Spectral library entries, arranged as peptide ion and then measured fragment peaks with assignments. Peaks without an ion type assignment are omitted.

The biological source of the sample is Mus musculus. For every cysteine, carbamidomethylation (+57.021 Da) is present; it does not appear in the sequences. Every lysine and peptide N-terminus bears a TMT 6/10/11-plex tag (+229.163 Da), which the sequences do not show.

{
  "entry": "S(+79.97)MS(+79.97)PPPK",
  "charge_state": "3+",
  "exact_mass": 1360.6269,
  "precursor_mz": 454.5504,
  "data": [[230.1709,297,"whole tag"],[237.1685,53,"y2(2+)"],[285.6949,72,"y3(2+)"],[376.2767,339,"y1"],[397.1696,53,"b1"],[430.2333,54,"b2-98"],[473.3297,999,"y2"],[570.3829,135,"y3"],[597.2322,267,"b3-98"]]
}
Confidence in the match: firm, 99%

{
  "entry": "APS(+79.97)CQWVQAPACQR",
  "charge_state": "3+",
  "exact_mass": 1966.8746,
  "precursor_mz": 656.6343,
  "data": [[159.0921,999,"immonium W"],[175.1196,171,"y1"],[230.1708,635,"whole tag"],[301.2080,398,"b1"],[329.1284,116,"internal PAC"],[534.2467,135,"y4"],[614.2729,162,"y5-17"],[627.3138,233,"b4-98"],[631.2997,706,"y5"],[702.3369,340,"y6"],[755.3729,559,"b5-98"],[813.3684,165,"y7-17"],[830.3964,517,"y7"],[853.3499,186,"b5"],[929.4648,248,"y8"],[941.4518,136,"b6-98"]]
}
Confidence in the match: firm, 99%